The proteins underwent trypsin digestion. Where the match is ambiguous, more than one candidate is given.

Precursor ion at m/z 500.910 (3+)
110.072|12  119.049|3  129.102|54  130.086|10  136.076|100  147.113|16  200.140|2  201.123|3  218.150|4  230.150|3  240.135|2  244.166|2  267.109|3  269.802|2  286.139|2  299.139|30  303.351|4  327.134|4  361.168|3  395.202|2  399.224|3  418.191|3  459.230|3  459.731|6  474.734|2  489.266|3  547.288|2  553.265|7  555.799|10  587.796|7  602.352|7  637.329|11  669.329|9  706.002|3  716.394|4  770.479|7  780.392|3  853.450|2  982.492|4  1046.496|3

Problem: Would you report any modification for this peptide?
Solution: Yes, it is modified: oxidation on M8.

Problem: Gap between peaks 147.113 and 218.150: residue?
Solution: Gap of 71.037 observed, consistent with residue mass 71.037 for alanine (A).

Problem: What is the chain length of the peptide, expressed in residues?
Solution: The peptide is 12 residues long.

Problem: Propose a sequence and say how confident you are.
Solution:
#1 YYKEHNLM[+15.9949]TSAK 99%

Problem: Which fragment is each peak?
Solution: 110.07 (immonium H), 129.10 (y1-H2O), 130.09 (y1-NH3), 136.08 (immonium Y), 147.11 (y1), 200.14 (y2-H2O), 201.12 (y2-NH3), 218.15 (y2), 267.11 (int EH), 299.14 (a2), 327.13 (b2), 361.17 (b5++), 395.20 (int KEH), 418.19 (b6++), 459.23 (y8++), 474.73 (b7++), 489.27 (y5-CH4SO), 553.27 (y5), 555.80 (y10-CH4SO++), 587.80 (y10++), 602.35 (y6-CH4SO), 637.33 (y11-CH4SO++), 669.33 (y11++), 716.39 (y7-CH4SO), 780.39 (y7), 853.45 (y8-CH4SO), 982.49 (y9-CH4SO), 1046.50 (y9)

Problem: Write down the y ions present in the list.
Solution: y1, y2, y5, y7, y8, y9, y10 and y11.

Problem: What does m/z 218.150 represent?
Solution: That peak, m/z 218.150, is y2: the last 2 residues (AK), charge 1+.

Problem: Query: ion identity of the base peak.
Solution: It is immonium Y at m/z 136.076: the immonium ion of tyrosine.